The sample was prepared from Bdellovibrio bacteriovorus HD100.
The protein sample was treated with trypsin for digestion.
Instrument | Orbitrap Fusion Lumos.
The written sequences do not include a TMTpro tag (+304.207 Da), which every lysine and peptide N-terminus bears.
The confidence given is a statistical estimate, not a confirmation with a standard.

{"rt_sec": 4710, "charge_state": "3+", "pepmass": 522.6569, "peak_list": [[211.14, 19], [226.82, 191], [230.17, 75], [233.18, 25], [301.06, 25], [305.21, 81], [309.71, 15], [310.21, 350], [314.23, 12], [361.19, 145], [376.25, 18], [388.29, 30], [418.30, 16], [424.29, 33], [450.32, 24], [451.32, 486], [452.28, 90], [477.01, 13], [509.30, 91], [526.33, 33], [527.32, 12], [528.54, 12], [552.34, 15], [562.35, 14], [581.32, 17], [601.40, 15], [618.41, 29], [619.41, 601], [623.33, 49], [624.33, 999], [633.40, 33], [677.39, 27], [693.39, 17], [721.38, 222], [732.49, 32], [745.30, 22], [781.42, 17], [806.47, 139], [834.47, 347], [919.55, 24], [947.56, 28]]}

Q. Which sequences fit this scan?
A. FGDPLLPAK (0.99)

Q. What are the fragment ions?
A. internal-PL = 211.14; tag ion = 305.21; y3++ = 310.21; a1 = 424.29; y1 = 451.32; b1 = 452.28; b2 = 509.30; y3-H2O = 601.40; y3 = 619.41; b3 = 624.33; a4 = 693.39; b4 = 721.38; y4 = 732.49; a5 = 806.47; b5 = 834.47

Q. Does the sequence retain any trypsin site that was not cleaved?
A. Zero missed sites.